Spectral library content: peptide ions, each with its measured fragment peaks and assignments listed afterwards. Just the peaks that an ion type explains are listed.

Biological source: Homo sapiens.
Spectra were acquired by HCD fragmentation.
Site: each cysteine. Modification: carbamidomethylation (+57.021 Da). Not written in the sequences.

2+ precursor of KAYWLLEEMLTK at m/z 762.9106
moz 129.102, relInt 100, annotation y1-H2O
moz 130.086, relInt 24, annotation y1-NH3
moz 136.076, relInt 14, annotation imm(Y)
moz 147.112, relInt 27, annotation y1
moz 159.092, relInt 11, annotation imm(W)
moz 183.112, relInt 6, annotation b2-NH3
moz 200.139, relInt 12, annotation b2
moz 230.150, relInt 7, annotation y2-H2O
moz 248.161, relInt 51, annotation y2
moz 322.155, relInt 11, annotation int YW-CO
moz 345.192, relInt 11, annotation b3-H2O
moz 346.177, relInt 7, annotation b3-NH3
moz 350.150, relInt 14, annotation int YW
moz 361.244, relInt 11, annotation y3
moz 363.203, relInt 26, annotation b3
moz 372.176, relInt 7, annotation int LEE
moz 421.188, relInt 11, annotation int AYW
moz 492.285, relInt 26, annotation y4
moz 521.283, relInt 11, annotation a4
moz 549.282, relInt 9, annotation b4
moz 621.324, relInt 25, annotation y5
moz 634.374, relInt 7, annotation a5
moz 662.370, relInt 22, annotation b5
moz 750.372, relInt 37, annotation y6
moz 775.450, relInt 11, annotation b6
moz 863.451, relInt 68, annotation y7
moz 976.535, relInt 70, annotation y8
moz 1033.532, relInt 31, annotation b8
moz 1162.610, relInt 57, annotation y9
moz 1164.582, relInt 28, annotation b9
moz 1277.657, relInt 23, annotation b10
moz 1325.674, relInt 53, annotation y10
moz 1396.721, relInt 33, annotation y11
Estimated confidence: 99%

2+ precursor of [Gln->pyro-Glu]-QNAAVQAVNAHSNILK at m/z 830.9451
moz 101.071, relInt 12, annotation imm(Q)
moz 110.071, relInt 22, annotation imm(H)
moz 129.102, relInt 28, annotation y1-H2O
moz 130.086, relInt 9, annotation y1-NH3
moz 143.118, relInt 6, annotation int AV-CO
moz 147.113, relInt 21, annotation y1
moz 171.113, relInt 4, annotation int AV
moz 200.103, relInt 8, annotation int QA
moz 226.082, relInt 7, annotation b2
moz 228.135, relInt 7, annotation int VQ
moz 260.197, relInt 12, annotation y2
moz 269.125, relInt 14, annotation a3
moz 297.120, relInt 99, annotation b3
moz 299.171, relInt 8, annotation int AVQ
moz 315.166, relInt 5, annotation int SNI
moz 340.162, relInt 24, annotation a4
moz 368.157, relInt 100, annotation b4
moz 413.214, relInt 6, annotation int QAVN
moz 439.230, relInt 14, annotation a5
moz 452.226, relInt 4, annotation int HSNI
moz 467.226, relInt 31, annotation b5
moz 574.356, relInt 13, annotation y5
moz 589.319, relInt 4, annotation y11-NH3^2
moz 666.322, relInt 16, annotation b7
moz 711.415, relInt 12, annotation y6
moz 782.453, relInt 8, annotation y7
moz 879.472, relInt 4, annotation y8-NH3
moz 896.497, relInt 23, annotation y8
moz 995.564, relInt 18, annotation y9
moz 1066.603, relInt 20, annotation y10
moz 1177.635, relInt 20, annotation y11-NH3
moz 1194.660, relInt 14, annotation y11
moz 1293.718, relInt 5, annotation y12
Estimated confidence: 99%